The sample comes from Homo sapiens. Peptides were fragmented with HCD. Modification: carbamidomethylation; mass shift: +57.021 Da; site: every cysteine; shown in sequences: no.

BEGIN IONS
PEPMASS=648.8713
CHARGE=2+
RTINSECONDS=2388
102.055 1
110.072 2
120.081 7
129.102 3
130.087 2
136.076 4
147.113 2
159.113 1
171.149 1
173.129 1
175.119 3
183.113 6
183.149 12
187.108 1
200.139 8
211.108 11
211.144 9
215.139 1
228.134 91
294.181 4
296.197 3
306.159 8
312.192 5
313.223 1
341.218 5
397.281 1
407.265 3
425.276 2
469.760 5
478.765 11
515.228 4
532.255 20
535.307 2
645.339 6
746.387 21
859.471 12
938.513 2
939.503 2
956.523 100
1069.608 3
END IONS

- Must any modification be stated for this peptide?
  No.

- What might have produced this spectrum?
  LNIPLTIPEMR [confident, 99%]

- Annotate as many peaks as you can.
  y8: 956.523
b2: 228.134
y6: 746.387
y4: 532.255
IP-CO internal: 183.149
y7: 859.471
b2-NH3: 211.108
y8^2: 478.765
IP internal: 211.144
y2: 306.159
a2: 200.139
y5: 645.339
PLT internal: 312.192
y8-H2O^2: 469.760
b3: 341.218
PLT-H2O internal: 294.181
y4-NH3: 515.228
y9: 1069.608
y1: 175.119
y9^2: 535.307
y8-NH3: 939.503
IPLT internal: 425.276
y8-H2O: 938.513
a3: 313.223
imm E: 102.055
LT internal: 215.139

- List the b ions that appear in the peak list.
  b2 and b3.